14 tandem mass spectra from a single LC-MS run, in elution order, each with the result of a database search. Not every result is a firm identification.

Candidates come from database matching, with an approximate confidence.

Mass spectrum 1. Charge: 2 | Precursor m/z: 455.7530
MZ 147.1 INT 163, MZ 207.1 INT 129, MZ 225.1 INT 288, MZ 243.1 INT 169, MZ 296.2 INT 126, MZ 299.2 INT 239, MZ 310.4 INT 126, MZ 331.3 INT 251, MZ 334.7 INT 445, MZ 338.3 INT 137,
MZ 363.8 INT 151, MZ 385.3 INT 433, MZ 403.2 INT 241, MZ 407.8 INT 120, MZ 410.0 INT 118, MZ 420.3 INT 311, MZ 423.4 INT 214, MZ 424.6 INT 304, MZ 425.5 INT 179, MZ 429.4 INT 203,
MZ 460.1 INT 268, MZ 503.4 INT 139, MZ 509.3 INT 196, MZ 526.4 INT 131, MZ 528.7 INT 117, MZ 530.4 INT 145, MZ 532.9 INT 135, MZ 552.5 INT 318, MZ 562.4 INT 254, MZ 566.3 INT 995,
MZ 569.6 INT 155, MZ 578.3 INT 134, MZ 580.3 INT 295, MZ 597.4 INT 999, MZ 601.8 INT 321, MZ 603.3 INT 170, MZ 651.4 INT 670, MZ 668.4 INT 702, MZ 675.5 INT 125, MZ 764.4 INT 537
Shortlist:
1. (fo)-ITAHEALK [0.90]
Assigned peaks:
| m/z | ion |
|---|---|
| 147.1 | y1 |
| 225.1 | b2-H2O |
| 243.1 | b2 |
| 296.2 | b3-H2O |
| 299.2 | y5^2 |
| 331.3 | y3 |
| 334.7 | y6^2 |
| 385.3 | y7^2 |
| 580.3 | b5 |
| 597.4 | y5 |
| 651.4 | b6 |
| 668.4 | y6 |
| 764.4 | b7 |

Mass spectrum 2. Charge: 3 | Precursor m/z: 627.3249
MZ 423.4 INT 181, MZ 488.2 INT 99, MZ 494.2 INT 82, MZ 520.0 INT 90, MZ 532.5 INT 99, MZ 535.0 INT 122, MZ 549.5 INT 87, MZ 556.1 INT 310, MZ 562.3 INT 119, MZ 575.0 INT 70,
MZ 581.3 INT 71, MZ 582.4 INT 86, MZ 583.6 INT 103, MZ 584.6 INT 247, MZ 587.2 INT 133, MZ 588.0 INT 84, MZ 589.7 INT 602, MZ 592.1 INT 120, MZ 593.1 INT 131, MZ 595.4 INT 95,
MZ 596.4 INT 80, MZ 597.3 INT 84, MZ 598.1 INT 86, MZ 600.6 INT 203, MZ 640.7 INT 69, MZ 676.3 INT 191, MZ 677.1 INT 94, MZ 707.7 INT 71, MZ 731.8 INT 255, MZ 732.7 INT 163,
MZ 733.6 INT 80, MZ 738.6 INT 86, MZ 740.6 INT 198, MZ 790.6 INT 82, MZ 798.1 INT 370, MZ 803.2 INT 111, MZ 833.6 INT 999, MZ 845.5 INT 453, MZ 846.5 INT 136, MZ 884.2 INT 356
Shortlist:
1. ITADQALKH(cam)PWVC(cam)QR [0.55]
2. ITADQALK(cam)HPWVC(cam)QR [0.20]
3. something unlisted [0.25]
The site of the modification is ambiguous.
Assigned peaks for the leading candidate:
| m/z | ion |
|---|---|
| 423.4 | y6^2 |
| 556.1 | y13^3 |
| 562.3 | y4 |
| 582.4 | b6-H2O |
| 584.6 | y8^2 |
| 589.7 | y14^3 |
| 640.7 | y9^2 |
| 676.3 | y10^2 |
| 740.6 | y11^2 |
| 798.1 | y12^2 |
| 833.6 | y13^2 |
| 845.5 | y6 |
| 846.5 | y6 M+1 |
| 884.2 | y14^2 |

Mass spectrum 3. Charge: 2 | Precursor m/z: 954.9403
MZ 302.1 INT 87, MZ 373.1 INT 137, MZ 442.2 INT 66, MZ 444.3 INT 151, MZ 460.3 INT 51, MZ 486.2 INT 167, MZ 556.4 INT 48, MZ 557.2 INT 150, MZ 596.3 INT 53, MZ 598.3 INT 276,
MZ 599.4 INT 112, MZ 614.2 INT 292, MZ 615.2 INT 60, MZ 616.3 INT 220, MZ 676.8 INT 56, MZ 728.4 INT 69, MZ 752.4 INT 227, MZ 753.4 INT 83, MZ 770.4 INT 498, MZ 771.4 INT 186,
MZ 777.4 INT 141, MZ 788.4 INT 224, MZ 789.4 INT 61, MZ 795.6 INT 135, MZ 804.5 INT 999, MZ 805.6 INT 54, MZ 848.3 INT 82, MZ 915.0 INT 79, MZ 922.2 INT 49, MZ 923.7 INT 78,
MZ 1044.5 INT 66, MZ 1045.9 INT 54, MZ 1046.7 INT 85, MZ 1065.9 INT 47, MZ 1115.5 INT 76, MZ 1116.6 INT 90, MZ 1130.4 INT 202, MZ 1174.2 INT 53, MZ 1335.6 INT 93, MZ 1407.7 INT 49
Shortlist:
1. (fo)-SADALAGYAASDGDGDRLR [0.90]
Assigned peaks:
| m/z | ion |
|---|---|
| 302.1 | b3 |
| 373.1 | b4 |
| 444.3 | y3 |
| 486.2 | b5 |
| 557.2 | b6 |
| 596.3 | b7-H2O |
| 598.3 | y5-H2O |
| 599.4 | y5-H2O M+1 |
| 614.2 | b7 |
| 615.2 | b7 M+1 |
| 616.3 | y5 |
| 676.8 | y13^2 |
| 770.4 | y7-H2O |
| 777.4 | b8 |
| 788.4 | y7 |
| 789.4 | y7 M+1 |
| 804.5 | y16^2 |
| 848.3 | b9 |
| 1044.5 | y10-NH3 |
| 1115.5 | y11-NH3 |
| 1335.6 | y13-NH3 |

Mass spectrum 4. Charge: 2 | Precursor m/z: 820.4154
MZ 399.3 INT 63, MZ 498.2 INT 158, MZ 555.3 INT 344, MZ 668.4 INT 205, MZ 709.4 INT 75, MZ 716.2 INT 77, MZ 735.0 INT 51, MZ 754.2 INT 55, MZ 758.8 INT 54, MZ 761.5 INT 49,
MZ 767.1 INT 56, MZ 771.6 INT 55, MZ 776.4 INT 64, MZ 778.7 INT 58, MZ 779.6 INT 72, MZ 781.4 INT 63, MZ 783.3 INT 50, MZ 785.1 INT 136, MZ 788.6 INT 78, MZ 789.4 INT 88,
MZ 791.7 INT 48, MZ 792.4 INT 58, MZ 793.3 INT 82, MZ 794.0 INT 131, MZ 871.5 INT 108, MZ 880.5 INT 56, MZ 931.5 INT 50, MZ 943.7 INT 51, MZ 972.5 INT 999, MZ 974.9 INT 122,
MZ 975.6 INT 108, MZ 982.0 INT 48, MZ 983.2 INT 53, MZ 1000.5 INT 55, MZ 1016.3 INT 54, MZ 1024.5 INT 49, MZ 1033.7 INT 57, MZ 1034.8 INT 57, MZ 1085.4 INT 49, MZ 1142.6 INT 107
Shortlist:
1. (fo)-ELQVGIPVTDEAGQR [0.40]
2. something unlisted [0.60]
Assigned peaks:
| m/z | ion |
|---|---|
| 399.3 | b3 |
| 498.2 | b4 |
| 555.3 | b5 |
| 668.4 | b6 |
| 776.4 | y7 |
| 972.5 | y9 |
| 1142.6 | y11 |

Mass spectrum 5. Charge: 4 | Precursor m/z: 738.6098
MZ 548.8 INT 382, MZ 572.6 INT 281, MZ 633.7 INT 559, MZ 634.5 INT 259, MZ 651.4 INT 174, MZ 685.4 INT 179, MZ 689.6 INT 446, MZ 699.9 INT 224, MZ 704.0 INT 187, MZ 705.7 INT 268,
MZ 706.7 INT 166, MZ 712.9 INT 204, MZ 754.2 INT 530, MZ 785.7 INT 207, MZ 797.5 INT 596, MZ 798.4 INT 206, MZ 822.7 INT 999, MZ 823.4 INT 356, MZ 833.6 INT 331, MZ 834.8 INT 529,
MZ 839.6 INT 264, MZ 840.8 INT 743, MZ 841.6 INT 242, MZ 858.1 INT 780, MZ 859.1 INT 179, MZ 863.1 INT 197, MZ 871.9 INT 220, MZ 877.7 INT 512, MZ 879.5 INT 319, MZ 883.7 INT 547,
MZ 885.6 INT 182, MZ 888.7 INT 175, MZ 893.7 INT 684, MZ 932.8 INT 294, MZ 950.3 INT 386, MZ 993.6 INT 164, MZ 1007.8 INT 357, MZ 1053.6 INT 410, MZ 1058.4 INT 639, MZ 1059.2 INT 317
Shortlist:
1. (fo)-KFEEFQTDLAAHEERVNEVSQFAAK [0.50]
2. K(fo)FEEFQTDLAAHEERVNEVSQFAAK [0.10]
3. KFEEFQT(fo)DLAAHEERVNEVSQFAAK [0.05]
4. something unlisted [0.35]
The site of the modification is ambiguous.
Assigned peaks for the leading candidate:
| m/z | ion |
|---|---|
| 548.8 | y14^3 |
| 572.6 | y15^3 |
| 651.4 | y6 |
| 689.6 | y12^2 |
| 754.2 | y13^2 |
| 822.7 | y14^2 |
| 839.6 | b21^3 |
| 840.8 | y22^3 |
| 858.1 | y15^2 |
| 879.5 | y8 |
| 883.7 | y23^3 |
| 888.7 | b22^3 |
| 893.7 | y16^2 |
| 932.8 | y24^3 |
| 950.3 | y17^2 |
| 993.6 | y9 |
| 1007.8 | y18^2 |
| 1053.6 | b8 |
| 1058.4 | y19^2 |

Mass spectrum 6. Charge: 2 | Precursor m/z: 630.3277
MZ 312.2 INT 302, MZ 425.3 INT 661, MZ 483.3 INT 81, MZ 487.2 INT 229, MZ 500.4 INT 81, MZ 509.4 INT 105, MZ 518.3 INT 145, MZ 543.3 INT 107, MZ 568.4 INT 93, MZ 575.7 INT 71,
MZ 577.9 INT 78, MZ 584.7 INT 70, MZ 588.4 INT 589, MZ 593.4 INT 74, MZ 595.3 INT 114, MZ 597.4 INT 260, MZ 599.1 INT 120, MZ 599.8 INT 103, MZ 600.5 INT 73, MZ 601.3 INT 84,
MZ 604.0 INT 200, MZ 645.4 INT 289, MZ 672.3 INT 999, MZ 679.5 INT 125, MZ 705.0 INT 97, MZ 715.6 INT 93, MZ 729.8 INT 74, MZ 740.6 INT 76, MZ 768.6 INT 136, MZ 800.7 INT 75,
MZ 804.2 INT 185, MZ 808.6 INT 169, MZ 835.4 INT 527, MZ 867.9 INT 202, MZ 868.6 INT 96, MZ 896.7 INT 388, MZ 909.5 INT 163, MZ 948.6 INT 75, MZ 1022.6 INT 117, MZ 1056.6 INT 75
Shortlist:
1. (fo)-GILLYGPPGC(cam)GK [0.90]
Assigned peaks:
| m/z | ion |
|---|---|
| 312.2 | b3 |
| 425.3 | b4 |
| 518.3 | y5 |
| 588.4 | b5 |
| 645.4 | b6 |
| 672.3 | y7 |
| 835.4 | y8 |
| 868.6 | a9 |
| 896.7 | b9 |
| 948.6 | y9 |
| 1056.6 | b10 |

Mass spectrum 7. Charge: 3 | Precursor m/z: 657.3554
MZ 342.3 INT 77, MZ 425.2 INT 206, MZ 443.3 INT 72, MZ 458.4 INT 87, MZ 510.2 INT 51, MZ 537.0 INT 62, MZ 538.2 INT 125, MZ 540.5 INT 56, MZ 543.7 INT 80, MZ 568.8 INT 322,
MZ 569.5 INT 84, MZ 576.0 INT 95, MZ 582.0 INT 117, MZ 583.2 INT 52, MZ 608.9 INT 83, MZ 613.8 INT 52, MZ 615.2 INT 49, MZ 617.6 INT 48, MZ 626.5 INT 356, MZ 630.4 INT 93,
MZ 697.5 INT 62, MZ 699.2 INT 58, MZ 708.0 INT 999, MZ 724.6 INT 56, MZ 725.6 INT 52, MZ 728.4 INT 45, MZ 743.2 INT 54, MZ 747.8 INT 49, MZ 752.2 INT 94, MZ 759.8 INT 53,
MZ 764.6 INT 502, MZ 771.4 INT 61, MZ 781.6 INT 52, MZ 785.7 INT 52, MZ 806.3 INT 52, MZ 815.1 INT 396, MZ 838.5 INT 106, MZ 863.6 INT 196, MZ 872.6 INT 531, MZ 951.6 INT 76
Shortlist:
1. (fo)-VVDTLYDGKLGHWLAVR [0.85]
2. something unlisted [0.15]
Assigned peaks:
| m/z | ion |
|---|---|
| 342.3 | b3 |
| 425.2 | b4-H2O |
| 443.3 | b4 |
| 458.4 | y4 |
| 540.5 | y9^2 |
| 568.8 | y10^2 |
| 582.0 | y15^3 |
| 626.5 | y11^2 |
| 708.0 | y12^2 |
| 764.6 | y13^2 |
| 781.6 | y6 |
| 815.1 | y14^2 |
| 838.5 | y7 |
| 863.6 | y15-H2O^2 |
| 872.6 | y15^2 |
| 951.6 | y8 |

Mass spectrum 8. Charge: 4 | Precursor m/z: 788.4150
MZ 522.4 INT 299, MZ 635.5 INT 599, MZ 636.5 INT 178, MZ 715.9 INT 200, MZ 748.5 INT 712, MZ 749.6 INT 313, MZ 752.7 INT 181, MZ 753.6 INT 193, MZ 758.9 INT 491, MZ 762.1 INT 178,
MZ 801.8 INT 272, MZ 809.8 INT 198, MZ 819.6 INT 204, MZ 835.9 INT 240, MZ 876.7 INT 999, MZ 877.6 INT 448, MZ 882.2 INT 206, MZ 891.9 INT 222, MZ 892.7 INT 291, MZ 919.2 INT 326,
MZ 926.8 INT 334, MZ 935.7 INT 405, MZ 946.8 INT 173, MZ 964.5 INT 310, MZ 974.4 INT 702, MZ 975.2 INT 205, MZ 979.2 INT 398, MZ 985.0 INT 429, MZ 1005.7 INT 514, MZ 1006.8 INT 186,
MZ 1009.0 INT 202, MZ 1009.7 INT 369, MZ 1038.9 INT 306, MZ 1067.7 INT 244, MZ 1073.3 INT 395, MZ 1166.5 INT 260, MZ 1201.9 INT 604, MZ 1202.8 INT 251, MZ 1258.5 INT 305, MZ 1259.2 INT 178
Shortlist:
1. VVAIYDYTKDKEDELSFQEGAIIYVIK as its M+1 isotope [0.90]
Assigned peaks:
| m/z | ion |
|---|---|
| 522.4 | y4 |
| 635.5 | y5 |
| 636.5 | y5 M+1 |
| 715.9 | b18^3 |
| 748.5 | y6 |
| 749.6 | y6 M+1 |
| 758.9 | b19^3 |
| 762.1 | b13-H2O^2 |
| 819.6 | y7 |
| 876.7 | y8 |
| 877.6 | y8 M+1 |
| 891.9 | b15^2 |
| 935.7 | b16^2 |
| 964.5 | b25^3 |
| 1005.7 | y9 |
| 1006.8 | y9 M+1 |
| 1009.0 | b17^2 |
| 1073.3 | b18^2 |
| 1166.5 | b20^2 |
| 1201.9 | b21^2 |
| 1258.5 | b22^2 |

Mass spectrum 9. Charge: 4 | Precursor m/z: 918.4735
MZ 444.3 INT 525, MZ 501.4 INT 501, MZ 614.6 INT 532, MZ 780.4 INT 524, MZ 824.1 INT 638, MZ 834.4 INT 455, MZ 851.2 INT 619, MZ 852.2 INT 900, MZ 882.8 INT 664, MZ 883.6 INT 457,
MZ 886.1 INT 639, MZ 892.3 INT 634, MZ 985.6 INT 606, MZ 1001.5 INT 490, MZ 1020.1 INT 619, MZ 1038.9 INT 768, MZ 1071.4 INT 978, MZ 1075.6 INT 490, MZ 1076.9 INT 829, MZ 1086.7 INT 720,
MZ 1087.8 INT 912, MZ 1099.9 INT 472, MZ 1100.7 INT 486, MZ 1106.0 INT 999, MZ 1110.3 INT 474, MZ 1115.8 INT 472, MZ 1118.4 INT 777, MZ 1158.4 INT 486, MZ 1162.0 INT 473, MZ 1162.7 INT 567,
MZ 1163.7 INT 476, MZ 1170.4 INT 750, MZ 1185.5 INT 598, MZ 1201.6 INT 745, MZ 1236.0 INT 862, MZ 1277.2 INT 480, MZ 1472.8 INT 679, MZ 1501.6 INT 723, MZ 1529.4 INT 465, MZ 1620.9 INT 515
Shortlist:
1. LAASDLEGC(cam)AVASGPFRPIQTSQLTDEE(cam)LLSLPK [0.10]
2. LAASDLEGC(cam)AVASGPFRPIQTSQLTDE(cam)ELLSLPK [0.10]
3. LAASDLEGC(cam)AVASGPFRPIQTSQLTDEELLSLPK(cam) [0.05]
4. something unlisted [0.75]
The site of the modification is ambiguous.
Assigned peaks for the leading candidate:
| m/z | ion |
|---|---|
| 444.3 | y4 |
| 852.2 | b17^2 |
| 985.6 | y8 |
| 1100.7 | y9 |
| 1158.4 | b12 |
| 1185.5 | y20^2 |
| 1201.6 | y10 |
| 1236.0 | b24^2 |
| 1501.6 | b28^2 |

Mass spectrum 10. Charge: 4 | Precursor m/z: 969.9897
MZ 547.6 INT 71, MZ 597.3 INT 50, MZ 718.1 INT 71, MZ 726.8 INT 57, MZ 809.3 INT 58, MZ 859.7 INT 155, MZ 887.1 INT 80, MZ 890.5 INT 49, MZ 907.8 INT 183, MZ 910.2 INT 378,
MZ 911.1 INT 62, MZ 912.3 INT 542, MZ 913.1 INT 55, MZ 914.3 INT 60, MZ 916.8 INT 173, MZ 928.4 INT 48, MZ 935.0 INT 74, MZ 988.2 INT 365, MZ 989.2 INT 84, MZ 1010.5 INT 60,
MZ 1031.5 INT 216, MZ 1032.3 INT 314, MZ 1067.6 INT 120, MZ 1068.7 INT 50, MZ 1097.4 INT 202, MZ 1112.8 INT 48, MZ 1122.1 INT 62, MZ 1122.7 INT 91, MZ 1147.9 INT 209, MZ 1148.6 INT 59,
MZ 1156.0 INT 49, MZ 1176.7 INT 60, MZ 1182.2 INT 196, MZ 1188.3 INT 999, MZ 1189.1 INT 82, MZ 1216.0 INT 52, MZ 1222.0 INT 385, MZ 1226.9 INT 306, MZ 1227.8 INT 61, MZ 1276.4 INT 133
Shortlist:
1. LTTPTYGDLNHLVSATMSGVTTC(cam)LRFPGQLNAD(cam)LR [0.30]
2. something unlisted [0.70]
Assigned peaks:
| m/z | ion |
|---|---|
| 859.7 | y14^2 |
| 910.2 | y15^2 |
| 988.2 | y17^2 |
| 1010.5 | y27^3 |
| 1031.5 | y18^2 |
| 1067.6 | y29^3 |
| 1097.4 | y19^2 |
| 1147.9 | y20^2 |
| 1188.3 | y32^3 |
| 1222.0 | y33^3 |
| 1226.9 | y22^2 |
| 1276.4 | y23^2 |

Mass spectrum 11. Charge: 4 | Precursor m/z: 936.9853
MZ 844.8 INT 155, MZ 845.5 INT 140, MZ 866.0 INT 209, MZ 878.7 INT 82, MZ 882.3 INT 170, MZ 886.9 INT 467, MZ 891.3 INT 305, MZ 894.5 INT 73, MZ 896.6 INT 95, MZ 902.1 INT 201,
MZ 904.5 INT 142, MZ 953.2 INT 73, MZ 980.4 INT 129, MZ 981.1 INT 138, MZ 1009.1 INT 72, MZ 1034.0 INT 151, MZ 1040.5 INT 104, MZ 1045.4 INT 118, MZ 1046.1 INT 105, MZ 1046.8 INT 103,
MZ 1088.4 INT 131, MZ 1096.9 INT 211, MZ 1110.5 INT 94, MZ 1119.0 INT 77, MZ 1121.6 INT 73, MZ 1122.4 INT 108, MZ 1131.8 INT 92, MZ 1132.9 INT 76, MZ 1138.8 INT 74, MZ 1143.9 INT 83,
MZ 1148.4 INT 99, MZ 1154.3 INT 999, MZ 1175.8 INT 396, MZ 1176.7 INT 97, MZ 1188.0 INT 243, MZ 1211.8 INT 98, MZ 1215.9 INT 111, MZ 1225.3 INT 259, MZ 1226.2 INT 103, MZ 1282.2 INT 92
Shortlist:
1. LATPTYGDLNHLVSATMS(fo)GVTTSLRFPGQLNADLR [0.30]
2. something unlisted [0.70]
Assigned peaks:
| m/z | ion |
|---|---|
| 886.9 | y8 |
| 1046.8 | b10 |
| 1096.9 | y20^2 |
| 1154.3 | y32^3 |
| 1175.8 | y22^2 |
| 1225.3 | y23^2 |

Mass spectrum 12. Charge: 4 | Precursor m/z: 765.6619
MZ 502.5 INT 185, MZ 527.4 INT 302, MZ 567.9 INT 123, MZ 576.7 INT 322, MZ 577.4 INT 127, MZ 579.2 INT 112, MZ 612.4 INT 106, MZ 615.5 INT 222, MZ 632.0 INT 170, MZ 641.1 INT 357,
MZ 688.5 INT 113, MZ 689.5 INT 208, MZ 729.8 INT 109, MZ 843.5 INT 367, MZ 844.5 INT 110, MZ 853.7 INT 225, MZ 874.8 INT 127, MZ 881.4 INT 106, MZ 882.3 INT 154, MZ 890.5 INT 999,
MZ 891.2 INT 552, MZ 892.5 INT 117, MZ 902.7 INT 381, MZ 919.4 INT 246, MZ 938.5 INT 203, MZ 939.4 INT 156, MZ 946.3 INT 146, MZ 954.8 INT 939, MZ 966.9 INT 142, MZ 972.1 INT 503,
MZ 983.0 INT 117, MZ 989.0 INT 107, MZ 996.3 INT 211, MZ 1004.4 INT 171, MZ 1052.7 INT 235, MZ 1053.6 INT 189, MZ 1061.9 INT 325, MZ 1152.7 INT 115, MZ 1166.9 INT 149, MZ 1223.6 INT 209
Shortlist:
1. AHVTLGC(cam)AAD(cam)VQPVQTGLDLLDILQQVK [0.40]
2. AH(cam)VTLGC(cam)AADVQPVQTGLDLLDILQQVK [0.20]
3. (cam)-AHVTLGC(cam)AADVQPVQTGLDLLDILQQVK [0.10]
4. something unlisted [0.30]
The site of the modification is ambiguous.
Assigned peaks for the leading candidate:
| m/z | ion |
|---|---|
| 502.5 | y4 |
| 527.4 | b10^2 |
| 576.7 | b11^2 |
| 579.2 | b6 |
| 615.5 | y5 |
| 641.1 | b12^2 |
| 689.5 | b13^2 |
| 843.5 | y7 |
| 844.5 | y7 M+1 |
| 853.7 | b16^2 |
| 881.4 | b9 |
| 890.5 | y16^2 |
| 938.5 | b18^2 or y8-H2O |
| 954.8 | y17^2 |
| 996.3 | b19^2 |
| 1004.4 | y18^2 |
| 1052.7 | b20^2 or y9-NH3 |
| 1152.7 | b11 |
| 1166.9 | b22^2 |

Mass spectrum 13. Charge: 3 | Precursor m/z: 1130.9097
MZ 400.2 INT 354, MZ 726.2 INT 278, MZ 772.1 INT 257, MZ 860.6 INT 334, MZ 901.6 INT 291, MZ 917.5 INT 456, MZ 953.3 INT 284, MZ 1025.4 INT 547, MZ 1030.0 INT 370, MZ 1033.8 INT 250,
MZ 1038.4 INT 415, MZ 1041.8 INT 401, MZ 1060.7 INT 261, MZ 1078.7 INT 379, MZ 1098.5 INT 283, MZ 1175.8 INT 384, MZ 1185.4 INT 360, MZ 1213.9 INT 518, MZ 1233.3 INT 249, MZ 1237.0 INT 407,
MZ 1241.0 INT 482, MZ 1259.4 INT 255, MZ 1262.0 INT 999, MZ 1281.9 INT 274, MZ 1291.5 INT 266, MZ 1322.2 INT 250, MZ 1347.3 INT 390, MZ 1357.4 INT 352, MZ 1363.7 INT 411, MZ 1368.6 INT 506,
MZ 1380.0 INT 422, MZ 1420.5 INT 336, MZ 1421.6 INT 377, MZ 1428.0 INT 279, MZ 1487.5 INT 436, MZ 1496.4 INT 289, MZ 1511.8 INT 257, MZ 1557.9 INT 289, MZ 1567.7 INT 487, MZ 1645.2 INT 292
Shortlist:
1. (fo)-TNSIC(cam)DGAAAAAAAAAAASGFPLAPEPAALLAVPGAR [0.40]
2. something unlisted [0.60]
Assigned peaks:
| m/z | ion |
|---|---|
| 400.2 | y4 |
| 772.1 | y16^2 |
| 901.6 | b9-NH3 |
| 917.5 | y19^2 |
| 953.3 | y20^2 |
| 1030.0 | b23^2 |
| 1060.7 | b11 |
| 1262.0 | y13 |
| 1428.0 | y15-H2O |
| 1487.5 | b33-H2O^2 |
| 1496.4 | b33^2 |
| 1557.9 | b18 |

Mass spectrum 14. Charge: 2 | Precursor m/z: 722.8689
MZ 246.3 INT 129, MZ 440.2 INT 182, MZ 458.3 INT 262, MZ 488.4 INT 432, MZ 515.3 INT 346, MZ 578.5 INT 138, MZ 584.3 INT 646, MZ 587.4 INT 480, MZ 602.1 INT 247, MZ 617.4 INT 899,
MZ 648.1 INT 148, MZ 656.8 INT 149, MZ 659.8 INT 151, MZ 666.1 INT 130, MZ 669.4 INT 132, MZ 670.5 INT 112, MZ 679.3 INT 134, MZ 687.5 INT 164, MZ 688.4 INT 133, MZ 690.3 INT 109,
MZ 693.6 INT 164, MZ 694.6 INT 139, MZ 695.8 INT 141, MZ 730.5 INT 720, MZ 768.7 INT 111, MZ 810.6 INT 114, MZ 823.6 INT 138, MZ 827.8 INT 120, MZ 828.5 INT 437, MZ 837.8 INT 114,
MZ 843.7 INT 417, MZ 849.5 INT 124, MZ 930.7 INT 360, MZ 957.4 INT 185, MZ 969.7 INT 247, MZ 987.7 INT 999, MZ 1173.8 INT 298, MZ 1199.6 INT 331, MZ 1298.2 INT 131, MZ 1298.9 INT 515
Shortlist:
1. (fo)-NEWGSLLEELVK [0.90]
Assigned peaks:
| m/z | ion |
|---|---|
| 246.3 | y2 |
| 440.2 | b3-H2O |
| 458.3 | b3 |
| 488.4 | y4 |
| 515.3 | b4 |
| 578.5 | y10-H2O^2 |
| 584.3 | b5-H2O |
| 587.4 | y10^2 |
| 617.4 | y5 |
| 730.5 | y6 |
| 810.6 | b7-H2O |
| 828.5 | b7 |
| 843.7 | y7 |
| 930.7 | y8 |
| 957.4 | b8 |
| 969.7 | y9-H2O |
| 987.7 | y9 |
| 1173.8 | y10 |
| 1199.6 | b10 |
| 1298.9 | b11 |

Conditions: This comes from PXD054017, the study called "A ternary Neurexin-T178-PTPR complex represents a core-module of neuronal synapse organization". Species in the dataset: Mus musculus and Rattus norvegicus. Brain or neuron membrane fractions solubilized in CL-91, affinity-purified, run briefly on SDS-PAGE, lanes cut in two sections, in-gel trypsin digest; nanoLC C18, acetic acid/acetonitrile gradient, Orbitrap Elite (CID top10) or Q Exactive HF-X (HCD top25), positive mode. The sample: material: brain membrane fraction; treatment: affinity purification with anti-RTN4R; method: Orbitrap Elite, CID top10. Protein cleavage by trypsin. Fragment tolerance: 0.5 m/z.